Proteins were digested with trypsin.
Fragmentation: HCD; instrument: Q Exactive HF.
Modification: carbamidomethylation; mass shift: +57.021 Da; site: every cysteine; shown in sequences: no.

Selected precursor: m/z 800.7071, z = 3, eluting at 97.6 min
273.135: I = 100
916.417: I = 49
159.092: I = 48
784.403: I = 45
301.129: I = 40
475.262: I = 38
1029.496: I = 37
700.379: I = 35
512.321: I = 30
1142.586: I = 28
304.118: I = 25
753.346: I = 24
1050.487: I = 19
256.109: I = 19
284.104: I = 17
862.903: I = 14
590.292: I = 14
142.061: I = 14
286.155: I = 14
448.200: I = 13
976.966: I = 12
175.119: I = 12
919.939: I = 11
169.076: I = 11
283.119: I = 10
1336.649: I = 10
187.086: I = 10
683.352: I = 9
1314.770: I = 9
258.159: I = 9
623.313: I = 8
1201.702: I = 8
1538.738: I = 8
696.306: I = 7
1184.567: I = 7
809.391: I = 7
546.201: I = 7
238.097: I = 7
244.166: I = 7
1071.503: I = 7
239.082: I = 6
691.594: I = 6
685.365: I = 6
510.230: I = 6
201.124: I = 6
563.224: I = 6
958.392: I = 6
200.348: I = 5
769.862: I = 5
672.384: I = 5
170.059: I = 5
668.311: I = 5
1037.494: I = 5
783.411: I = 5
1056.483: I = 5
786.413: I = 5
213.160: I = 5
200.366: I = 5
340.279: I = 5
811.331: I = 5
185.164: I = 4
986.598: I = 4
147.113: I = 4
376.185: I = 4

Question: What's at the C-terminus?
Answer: Arginine (R).

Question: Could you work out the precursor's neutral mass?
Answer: 2399.099 Da, which is the difference m/z − 1.00728 multiplied by 3.

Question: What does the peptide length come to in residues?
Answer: 19 amino acid residues.

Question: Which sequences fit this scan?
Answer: {"NWFDLWSDGHLIYYDAQTR": "firm"}

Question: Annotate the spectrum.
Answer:
175.119,y1
475.262,y4
590.292,y5
753.346,y6
916.417,y7
1029.496,y8
1142.586,y9
1336.649,y11
1538.738,y13
769.862,y13²⁺
862.903,y14²⁺
976.966,y16²⁺
1050.487,y17²⁺
301.129,b2
448.200,b3
563.224,b4
258.159,y2-H2O
283.119,b2-H2O
284.104,b2-NH3
546.201,b4-NH3
273.135,a2
376.185,internal FDL
159.092,immonium W

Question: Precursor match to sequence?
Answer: The mass error is +1.0 ppm, as the calculated m/z is 800.7063.

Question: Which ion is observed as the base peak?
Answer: The signal at m/z 273.135 is annotated a2: the first 2 residues (NW), charge 1+, minus CO.

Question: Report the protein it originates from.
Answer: Pleckstrin homology domain containing B2 (LOC132345923, A0AAA9SE11), residues 22 to 40 (other genes whose proteins hold it: 1).